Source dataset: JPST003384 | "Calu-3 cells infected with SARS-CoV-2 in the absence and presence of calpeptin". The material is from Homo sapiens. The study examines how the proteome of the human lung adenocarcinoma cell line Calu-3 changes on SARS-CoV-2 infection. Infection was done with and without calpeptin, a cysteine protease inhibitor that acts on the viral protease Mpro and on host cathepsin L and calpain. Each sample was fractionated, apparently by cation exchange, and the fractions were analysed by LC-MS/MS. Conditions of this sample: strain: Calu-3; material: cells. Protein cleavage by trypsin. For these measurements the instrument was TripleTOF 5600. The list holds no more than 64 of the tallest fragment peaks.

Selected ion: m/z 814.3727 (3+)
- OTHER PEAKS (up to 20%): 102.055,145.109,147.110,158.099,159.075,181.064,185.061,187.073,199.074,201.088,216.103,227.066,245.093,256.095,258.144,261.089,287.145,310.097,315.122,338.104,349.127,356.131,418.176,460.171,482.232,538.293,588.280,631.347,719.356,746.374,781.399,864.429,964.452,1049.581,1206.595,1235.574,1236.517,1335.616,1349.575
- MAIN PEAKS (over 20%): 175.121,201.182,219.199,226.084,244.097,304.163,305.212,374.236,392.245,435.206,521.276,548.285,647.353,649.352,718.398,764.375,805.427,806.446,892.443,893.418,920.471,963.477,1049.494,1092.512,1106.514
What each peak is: [(102.055, "immonium E"), (159.075, "internal-SA"), (175.121, "y1"), (187.073, "internal-EG"), (201.088, "internal-AE"), (258.144, "internal-SAV"), (304.163, "y2"), (305.212, "intact tag"), (392.245, "b1"), (418.176, "y3-NH3"), (435.206, "y3"), (548.285, "y4"), (631.347, "b3-H2O"), (647.353, "y5"), (649.352, "b3"), (718.398, "y6"), (746.374, "b4-H2O"), (764.375, "b4"), (805.427, "y7"), (892.443, "b5"), (963.477, "b6"), (1049.494, "y9"), (1092.512, "b7"), (1106.514, "y10"), (1235.574, "y11"), (1335.616, "b9"), (1349.575, "y12")]
Match: [+304.2054]-SEQDQAENEGEDSAVLMER
Estimated probability: 0.99
PTMs: an iTRAQ 8-plex tag on the N-terminus
Chemical formula: C90[13C]7H157N28[15N]O42S
Calculated monoisotopic mass: 2440.0967 Da
Error: -0.2 ppm
Explained intensity: 59%
Observed mass: 2440.096 Da